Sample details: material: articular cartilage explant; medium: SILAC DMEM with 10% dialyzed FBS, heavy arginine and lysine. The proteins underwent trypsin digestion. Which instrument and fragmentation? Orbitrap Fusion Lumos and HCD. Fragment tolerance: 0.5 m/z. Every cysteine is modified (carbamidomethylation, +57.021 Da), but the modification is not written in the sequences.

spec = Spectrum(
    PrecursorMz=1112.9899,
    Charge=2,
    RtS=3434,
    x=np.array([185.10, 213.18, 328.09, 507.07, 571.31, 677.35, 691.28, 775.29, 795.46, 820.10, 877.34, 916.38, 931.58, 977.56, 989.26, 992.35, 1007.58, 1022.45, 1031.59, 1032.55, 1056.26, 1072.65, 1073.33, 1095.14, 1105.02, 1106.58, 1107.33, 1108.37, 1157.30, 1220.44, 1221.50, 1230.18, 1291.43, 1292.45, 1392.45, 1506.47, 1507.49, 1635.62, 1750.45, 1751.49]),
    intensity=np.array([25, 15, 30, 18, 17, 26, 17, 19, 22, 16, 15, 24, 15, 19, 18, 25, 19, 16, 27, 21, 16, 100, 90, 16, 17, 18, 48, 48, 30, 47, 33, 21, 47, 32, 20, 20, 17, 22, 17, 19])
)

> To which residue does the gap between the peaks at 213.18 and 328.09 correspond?
The gap amounts to 114.91; the matching residue is aspartate (D) at residue mass 115.03.

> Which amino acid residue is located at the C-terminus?
Residue: arginine (R).

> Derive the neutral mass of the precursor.
A neutral mass of 2223.965 Da follows from (m/z − 1.00728) × 2.

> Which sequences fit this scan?
VIDFDENTALDDAEEESFR[Label:13C(6)15N(4)]
Conf.: 99%

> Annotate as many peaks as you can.
  185.10 a2 or y1
  213.18 b2
  328.09 b3
  677.35 y5
  691.28 a6
  877.34 y7
  916.38 b8-18
  992.35 y8
  1107.33 y9
  1220.44 y10
  1221.50 y10 isotope
  1291.43 y11
  1292.45 y11 isotope
  1392.45 y12
  1506.47 y13
  1507.49 y13 isotope
  1635.62 y14

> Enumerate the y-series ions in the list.
y5, y7, y8, y9, y10, y11, y12, y13 and y14.

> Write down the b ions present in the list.
b2 and b3.

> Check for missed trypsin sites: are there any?
Count: 0.